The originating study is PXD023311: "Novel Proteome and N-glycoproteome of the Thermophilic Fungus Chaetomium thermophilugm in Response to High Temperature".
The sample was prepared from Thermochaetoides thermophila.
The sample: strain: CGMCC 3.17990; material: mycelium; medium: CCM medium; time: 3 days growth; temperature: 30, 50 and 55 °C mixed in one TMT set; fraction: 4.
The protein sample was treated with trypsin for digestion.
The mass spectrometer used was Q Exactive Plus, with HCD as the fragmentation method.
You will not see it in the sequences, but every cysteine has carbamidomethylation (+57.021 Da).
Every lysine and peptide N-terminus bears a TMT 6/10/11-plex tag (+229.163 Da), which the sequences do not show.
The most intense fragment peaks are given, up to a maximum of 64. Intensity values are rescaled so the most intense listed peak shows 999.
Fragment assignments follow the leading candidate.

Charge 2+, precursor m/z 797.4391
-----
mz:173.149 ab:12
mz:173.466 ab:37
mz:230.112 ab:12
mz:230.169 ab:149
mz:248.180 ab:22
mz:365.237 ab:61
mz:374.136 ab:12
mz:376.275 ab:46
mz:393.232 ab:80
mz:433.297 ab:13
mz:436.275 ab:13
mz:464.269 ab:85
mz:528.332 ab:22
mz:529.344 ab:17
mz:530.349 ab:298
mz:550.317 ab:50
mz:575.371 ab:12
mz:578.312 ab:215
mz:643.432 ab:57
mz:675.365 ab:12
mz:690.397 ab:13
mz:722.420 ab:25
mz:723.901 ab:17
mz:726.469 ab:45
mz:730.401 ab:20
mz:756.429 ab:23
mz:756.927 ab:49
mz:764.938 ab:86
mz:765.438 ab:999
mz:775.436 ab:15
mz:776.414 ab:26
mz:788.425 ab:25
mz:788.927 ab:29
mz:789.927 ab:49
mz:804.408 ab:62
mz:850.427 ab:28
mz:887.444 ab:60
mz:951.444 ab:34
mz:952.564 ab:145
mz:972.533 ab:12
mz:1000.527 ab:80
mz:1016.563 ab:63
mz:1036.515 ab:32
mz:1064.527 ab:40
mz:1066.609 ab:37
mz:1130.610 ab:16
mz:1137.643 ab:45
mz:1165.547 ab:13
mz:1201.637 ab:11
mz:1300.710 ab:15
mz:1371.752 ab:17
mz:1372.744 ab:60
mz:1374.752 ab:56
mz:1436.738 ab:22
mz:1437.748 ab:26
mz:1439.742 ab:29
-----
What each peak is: 376.275 (y1), 433.297 (y2), 530.349 (y3), 643.432 (y4), 1016.563 (y7), 1130.610 (y8), 1201.637 (y9), 393.232 (b1), 464.269 (b2), 578.312 (b3), 675.365 (b4), 804.408 (b5), 951.444 (b6), 1064.527 (b7), 726.469 (y5-CH4SO), 952.564 (y7-CH4SO), 1066.609 (y8-CH4SO), 1137.643 (y9-CH4SO), 887.444 (b6-CH4SO), 1000.527 (b7-CH4SO), 365.237 (a1), 436.275 (a2), 550.317 (a3), 776.414 (a5), 765.438 (parent-CH4SO^2+), 788.425 (parent-H2O^2+), 788.927 (parent-NH3^2+), 374.136 (int(PEM[Oxidation])), 230.169 (intact tag)
Likeliest peptide: YANPEM[Oxidation]LPGK (confident)
Molecular formula: C66[13C]8H118N14[15N]2O20S | Monoisotopic mass: 1592.8638 Da | Backbone bonds with an ion: 9 of 9 | Species: Chaetomium thermophilum | Precursor neutral mass: 1592.864 Da | Residues whose order the peaks leave open: none